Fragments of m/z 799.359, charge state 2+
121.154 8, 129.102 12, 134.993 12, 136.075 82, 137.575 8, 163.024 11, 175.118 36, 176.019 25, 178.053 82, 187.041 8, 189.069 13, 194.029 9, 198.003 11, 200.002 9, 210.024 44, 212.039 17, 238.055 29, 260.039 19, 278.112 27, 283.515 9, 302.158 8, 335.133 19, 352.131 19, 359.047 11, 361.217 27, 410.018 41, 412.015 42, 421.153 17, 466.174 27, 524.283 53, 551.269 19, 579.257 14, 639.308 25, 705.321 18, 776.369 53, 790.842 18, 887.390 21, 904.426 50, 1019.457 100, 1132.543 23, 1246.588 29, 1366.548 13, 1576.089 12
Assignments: 136.075 (immonium Y), 175.118 (y1), 189.069 (b2), 278.112 (internal-YN), 335.133 (internal-GYN), 352.131 (b3), 361.217 (y3), 466.174 (b4), 524.283 (y4), 579.257 (b5), 639.308 (y5), 705.321 (y11 2+), 776.369 (y6), 790.842 (precursor-NH3 2+), 887.390 (y7-NH3), 904.426 (y7), 1019.457 (y8), 1132.543 (y9), 1246.588 (y10)
Proposed peptides:
  MGYNIDQHDYSVR (confidence 0.99)
Mods: none
Molecular formula: C68H100N20O23S
Explained intensity: 58%
Bonds covered: 10 of 12
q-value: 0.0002
Precursor neutral mass: 1596.703 Da
Residues the ladder does not order: M1-G2, S11-V12

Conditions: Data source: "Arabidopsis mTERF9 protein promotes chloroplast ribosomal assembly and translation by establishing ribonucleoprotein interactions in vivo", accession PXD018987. The analysed material came from Arabidopsis thaliana. The study defines the in vivo protein interactome of the chloroplast mTERF9 protein in Arabidopsis by co-immunoprecipitation followed by mass spectrometry. Immunoprecipitates from the mTERF9 bait line are compared with wild-type controls, each in triplicate and each done in two conditions, coded as with and without (probably RNase treatment). The protein sample was treated with trypsin for digestion. Spectra were acquired on Q Exactive.